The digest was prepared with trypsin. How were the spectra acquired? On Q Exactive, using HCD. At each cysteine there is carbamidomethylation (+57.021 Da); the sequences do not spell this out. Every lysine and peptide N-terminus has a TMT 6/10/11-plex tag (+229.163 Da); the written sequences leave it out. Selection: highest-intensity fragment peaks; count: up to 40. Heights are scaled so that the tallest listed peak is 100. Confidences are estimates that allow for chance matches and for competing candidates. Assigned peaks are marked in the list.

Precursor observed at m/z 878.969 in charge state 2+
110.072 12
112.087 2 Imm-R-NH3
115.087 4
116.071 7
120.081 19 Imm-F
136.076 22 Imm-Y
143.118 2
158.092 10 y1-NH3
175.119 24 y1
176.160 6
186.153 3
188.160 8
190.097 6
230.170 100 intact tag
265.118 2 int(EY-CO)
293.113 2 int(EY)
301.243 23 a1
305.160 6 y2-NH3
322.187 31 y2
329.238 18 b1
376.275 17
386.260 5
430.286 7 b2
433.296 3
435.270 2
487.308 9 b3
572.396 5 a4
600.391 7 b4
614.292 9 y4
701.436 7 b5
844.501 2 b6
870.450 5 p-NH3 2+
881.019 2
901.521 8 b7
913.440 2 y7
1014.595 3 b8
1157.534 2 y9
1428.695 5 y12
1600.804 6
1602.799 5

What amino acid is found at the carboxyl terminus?
Arginine, written R.

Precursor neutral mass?
1755.923 Da, found by subtracting 1.00728 from the m/z and multiplying the difference by 2.

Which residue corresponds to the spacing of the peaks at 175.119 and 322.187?
The interval measures 147.068 and matches phenylalanine (F), residue mass 147.068.

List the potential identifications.
VTGLTE[+14.0157]GLEYEFR (confidence 90%)

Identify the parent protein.
Titin (Ttn, A2ASS6), residues 22026 to 22038.